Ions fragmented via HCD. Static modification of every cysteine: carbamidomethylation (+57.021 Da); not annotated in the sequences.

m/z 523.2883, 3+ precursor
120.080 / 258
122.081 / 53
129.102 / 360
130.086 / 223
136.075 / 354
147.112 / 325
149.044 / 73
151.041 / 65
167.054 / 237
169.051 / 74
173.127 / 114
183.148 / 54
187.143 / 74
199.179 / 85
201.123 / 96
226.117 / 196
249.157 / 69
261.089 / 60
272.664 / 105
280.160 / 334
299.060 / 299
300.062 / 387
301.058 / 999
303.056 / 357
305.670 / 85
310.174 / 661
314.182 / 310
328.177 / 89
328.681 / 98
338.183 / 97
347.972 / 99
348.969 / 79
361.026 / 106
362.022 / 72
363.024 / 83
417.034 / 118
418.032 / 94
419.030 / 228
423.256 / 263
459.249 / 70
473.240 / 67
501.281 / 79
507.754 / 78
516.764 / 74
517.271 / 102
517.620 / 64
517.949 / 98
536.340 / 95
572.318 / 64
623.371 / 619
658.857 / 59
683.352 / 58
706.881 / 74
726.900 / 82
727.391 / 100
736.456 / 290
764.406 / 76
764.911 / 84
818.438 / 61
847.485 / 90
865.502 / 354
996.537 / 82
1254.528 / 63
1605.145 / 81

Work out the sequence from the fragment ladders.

Precursor record: m/z 523.2883 | charge 3+ | neutral mass 1566.843 Da.

y ladder, read from the C-terminal end, beginning with water plus a proton (19.018):
y1 147.112: +128.094 = K
y2 310.174: +163.062 = Y
y3 423.256: +113.082 = L/I
y4 536.340: +113.084 = L/I
y5 623.371: +87.031 = S
y6 736.456: +113.085 = L/I
y7 865.502: +129.046 = E
y8 996.537: +131.035 = M
Spacing between the final y ion and MH+: 571.31 = residues not identified by this step

b ladder, starting at 1.007 for a proton, read from the N-terminus:
b2 226.117: +225.110 = a gap (could be P + Q, in either order)
b4 501.281: +275.164 = a gap (could be F + K, in either order)
b5 572.318: +71.037 = A

That gives <225.110><275.164>AMELSLLYK; these steps do not settle the rest. Any L could be I.

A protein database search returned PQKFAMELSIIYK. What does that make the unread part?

Gap 225.110 -> PQ (225.111)
Gap 275.164 -> KF (275.163)
Total: 1566.848 Da calculated, 1566.843 Da from the precursor.

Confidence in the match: confident
What each peak is:
imm F	120.080
y1-H2O	129.102
y1-NH3	130.086
imm Y	136.075
y1	147.112
int(LS-CO)	173.127
int(LS)	201.123
b2	226.117
int(ME)	261.089
y2	310.174
y3	423.256
b8++	473.240
b4	501.281
b9-H2O++	507.754
b9++	516.764
precursor-NH3+++	517.620
precursor-NH3+++ M+1	517.949
y4	536.340
b5	572.318
y5	623.371
y12-H2O++	726.900
y12-NH3++	727.391
y6	736.456
y7-H2O	847.485
y7	865.502
y8	996.537